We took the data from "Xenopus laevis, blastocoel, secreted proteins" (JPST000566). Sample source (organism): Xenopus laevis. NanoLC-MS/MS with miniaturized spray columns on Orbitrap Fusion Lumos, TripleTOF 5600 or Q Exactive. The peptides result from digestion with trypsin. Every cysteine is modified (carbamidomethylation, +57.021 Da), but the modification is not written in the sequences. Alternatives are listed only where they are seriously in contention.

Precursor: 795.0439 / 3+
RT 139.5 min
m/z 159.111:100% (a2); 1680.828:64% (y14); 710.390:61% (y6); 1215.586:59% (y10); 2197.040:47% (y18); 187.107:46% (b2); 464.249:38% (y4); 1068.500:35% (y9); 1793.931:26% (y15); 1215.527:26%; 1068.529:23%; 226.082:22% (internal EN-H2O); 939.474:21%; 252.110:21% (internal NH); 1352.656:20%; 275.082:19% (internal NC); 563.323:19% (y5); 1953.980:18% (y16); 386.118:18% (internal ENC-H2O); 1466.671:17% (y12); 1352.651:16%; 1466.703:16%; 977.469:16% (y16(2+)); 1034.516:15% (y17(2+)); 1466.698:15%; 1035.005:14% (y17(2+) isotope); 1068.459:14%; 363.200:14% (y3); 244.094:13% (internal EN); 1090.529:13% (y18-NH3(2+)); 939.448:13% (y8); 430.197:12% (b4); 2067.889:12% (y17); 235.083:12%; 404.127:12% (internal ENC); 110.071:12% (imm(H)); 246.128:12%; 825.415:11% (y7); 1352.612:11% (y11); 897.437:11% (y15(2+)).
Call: SVENCITINHFENDFVTSTR
Probability correct: 99%
Modifications: only the fixed ones | Calculated mass: 2382.0910 Da | Precursor error: +7.9 ppm | Matched intensity: 82% | Backbone bonds with an ion: 15 of 19 | Neutral mass: 2382.110 Da